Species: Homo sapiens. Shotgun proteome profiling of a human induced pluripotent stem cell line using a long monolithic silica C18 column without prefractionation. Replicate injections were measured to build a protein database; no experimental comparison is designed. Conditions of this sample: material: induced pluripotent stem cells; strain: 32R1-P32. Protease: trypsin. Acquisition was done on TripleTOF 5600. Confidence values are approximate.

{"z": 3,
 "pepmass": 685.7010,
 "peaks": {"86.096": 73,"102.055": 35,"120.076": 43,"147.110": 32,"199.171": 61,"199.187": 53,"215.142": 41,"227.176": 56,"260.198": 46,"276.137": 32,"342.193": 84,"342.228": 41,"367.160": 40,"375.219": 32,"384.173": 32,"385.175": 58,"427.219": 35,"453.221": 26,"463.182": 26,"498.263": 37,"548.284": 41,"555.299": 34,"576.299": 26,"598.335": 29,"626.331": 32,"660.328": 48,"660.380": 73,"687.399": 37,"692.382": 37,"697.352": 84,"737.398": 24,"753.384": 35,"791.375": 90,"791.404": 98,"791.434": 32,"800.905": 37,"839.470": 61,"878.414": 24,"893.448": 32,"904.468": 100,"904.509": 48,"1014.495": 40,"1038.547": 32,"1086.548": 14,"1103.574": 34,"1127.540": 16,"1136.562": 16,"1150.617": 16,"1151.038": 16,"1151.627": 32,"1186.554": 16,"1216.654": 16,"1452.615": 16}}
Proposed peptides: {"LIDLPGTELAQLMGEVDLK": "firm"}
Modified residues: none; Mass error: -7.7 ppm; Share of listed intensity explained: 28%; Backbone bonds with an ion: 9 of 18; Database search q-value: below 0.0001; From protein: Rho GTPase-activating protein 19 (ARHGAP19, Q14CB8); Species: Homo sapiens; Measured neutral mass: 2054.081 Da; Residues the ladder does not order: D3-L4, P5-E8, A10-Q11, M13-V16
Annotated peaks:
mz,ion
904.468,y8
791.404,y7
86.096,imm L/I
227.176,b2
260.198,y2
800.905,y15^2+
102.055,imm E
1103.574,y10
147.110,y1
375.219,y3
1151.627,b11
1216.654,y11
1086.548,y10-17